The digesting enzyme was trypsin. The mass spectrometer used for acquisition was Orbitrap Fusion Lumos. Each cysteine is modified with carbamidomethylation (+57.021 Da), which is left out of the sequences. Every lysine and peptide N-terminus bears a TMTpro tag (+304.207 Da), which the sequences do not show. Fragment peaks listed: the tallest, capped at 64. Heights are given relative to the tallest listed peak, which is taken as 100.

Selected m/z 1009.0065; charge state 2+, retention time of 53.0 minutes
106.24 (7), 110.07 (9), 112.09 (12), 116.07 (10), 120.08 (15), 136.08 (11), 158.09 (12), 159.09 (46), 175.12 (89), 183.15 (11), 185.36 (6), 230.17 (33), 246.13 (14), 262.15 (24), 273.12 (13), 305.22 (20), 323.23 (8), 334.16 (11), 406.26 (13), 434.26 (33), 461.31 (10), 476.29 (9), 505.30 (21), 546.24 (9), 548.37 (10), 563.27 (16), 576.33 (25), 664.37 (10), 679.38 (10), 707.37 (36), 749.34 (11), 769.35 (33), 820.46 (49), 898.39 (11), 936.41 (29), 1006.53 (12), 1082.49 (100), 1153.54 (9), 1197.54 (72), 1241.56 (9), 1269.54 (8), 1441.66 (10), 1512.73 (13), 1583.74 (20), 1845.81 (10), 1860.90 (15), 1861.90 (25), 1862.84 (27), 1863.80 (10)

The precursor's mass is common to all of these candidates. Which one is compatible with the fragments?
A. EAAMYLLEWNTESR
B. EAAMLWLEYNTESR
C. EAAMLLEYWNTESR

Candidate B. Matched b and y ions per candidate: 9 for A, 14 for B and 11 for C.

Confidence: 0.99
Peak identities: 175.12 -> y1; 262.15 -> y2; 769.35 -> y6; 898.39 -> y7; 1197.54 -> y9; 1441.66 -> y11; 1512.73 -> y12; 1583.74 -> y13; 434.26 -> b1; 505.30 -> b2; 576.33 -> b3; 707.37 -> b4; 820.46 -> b5; 1006.53 -> b6; 158.09 -> y1-NH3; 406.26 -> a1; 679.38 -> a4; 112.09 -> immonium R-NH3; 136.08 -> immonium Y; 159.09 -> immonium W; 305.22 -> intact tag